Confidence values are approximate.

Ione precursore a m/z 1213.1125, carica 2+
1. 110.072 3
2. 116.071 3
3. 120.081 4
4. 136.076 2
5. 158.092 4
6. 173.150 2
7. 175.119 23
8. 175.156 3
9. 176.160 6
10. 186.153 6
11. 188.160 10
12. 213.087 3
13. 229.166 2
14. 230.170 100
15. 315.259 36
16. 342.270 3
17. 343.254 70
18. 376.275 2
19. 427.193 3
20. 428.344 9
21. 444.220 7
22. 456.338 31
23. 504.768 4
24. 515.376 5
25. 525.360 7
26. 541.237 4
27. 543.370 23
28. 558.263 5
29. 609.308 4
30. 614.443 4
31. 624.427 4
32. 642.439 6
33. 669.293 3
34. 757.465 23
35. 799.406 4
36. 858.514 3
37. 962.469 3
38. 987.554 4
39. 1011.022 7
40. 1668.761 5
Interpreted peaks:
175.119: y1
444.220: y4
558.263: y5
799.406: y7
962.469: y8
1668.761: y14
343.254: b1
456.338: b2
543.370: b3
642.439: b4
757.465: b5
858.514: b6
987.554: b7
158.092: y1-NH3
427.193: y4-NH3
541.237: y5-NH3
669.293: y6-NH3
525.360: b3-H2O
624.427: b4-H2O
315.259: a1
428.344: a2
515.376: a3
614.443: a4
213.087: internal-PD
120.081: imm(F)
136.076: imm(Y)
230.170: whole tag
Interpretation: (tmt)-LISVDTEQSNFYLQNGPDR - very high, 99%
Chemical formula: C103[13C]4H166N27[15N]O36
Calculated mass: 2424.2124 Da
Matched intensity: 88%
Source protein: Ceruloplasmin (Cp, Q61147)
Protein positions: 44-62
Organism: Mus musculus
Precursor neutral mass: 2424.210 Da
Order not fixed by the main ion series: Q8-F11, L13-Q14, G16-D18

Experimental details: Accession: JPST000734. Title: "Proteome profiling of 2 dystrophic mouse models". Material from Mus musculus was analysed. Sample conditions: strain: C57BL/6 background; material: tibialis anterior muscle; health: mixed: healthy and Duchenne muscular dystrophy models; time: 16 weeks of age; multiplexed genotypes: wild type, mdx, mdx52 (3 mice each); fraction: IEF fraction 16. Peptides were generated by digestion with trypsin. How were the spectra acquired? On Q Exactive, using HCD.